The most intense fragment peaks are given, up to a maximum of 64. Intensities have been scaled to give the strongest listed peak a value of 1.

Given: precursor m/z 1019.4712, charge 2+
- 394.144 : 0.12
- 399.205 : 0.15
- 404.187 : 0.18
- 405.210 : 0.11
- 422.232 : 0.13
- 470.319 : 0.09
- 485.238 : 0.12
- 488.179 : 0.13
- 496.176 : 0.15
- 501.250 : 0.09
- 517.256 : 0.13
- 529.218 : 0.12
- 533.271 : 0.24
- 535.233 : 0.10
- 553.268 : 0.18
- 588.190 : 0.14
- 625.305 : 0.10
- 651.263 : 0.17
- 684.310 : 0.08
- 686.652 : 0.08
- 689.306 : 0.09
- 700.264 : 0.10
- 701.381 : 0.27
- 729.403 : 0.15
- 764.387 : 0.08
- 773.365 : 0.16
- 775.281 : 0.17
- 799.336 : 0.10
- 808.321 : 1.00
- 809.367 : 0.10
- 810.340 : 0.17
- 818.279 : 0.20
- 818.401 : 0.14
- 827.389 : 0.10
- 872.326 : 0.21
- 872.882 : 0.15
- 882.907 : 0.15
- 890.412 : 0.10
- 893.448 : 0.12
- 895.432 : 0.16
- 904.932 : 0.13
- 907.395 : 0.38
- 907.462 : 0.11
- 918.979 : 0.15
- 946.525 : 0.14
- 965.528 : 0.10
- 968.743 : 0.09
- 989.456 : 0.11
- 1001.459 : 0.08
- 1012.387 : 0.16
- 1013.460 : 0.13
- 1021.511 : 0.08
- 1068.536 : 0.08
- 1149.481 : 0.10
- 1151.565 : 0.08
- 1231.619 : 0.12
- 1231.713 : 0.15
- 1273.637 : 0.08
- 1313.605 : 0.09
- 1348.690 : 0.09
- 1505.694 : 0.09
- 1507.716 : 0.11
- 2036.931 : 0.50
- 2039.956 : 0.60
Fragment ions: y3 +DNR (404.187) | y4 +M (535.233) | y7 +GTN[Deamidated] (808.321) | y8 +V (907.395) | y13 (1505.694) | b3 +YLQ (405.210) | b4 +Q (533.271) | y15-NH3++ (872.882) | b8-NH3 (1001.459)
Candidate peptides:
- YLQQPDC[Carbamidomethyl]LLVGTN[Deamidated]MDNR 70%
Observed mass: 2036.928 Da

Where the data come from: Sample from Mus musculus. Digestion of the proteins employed trypsin. Acquisition instrument: timsTOF Pro. These are deconvoluted peaks, so an ion of higher charge, the precursor included, can appear at its 1+ m/z.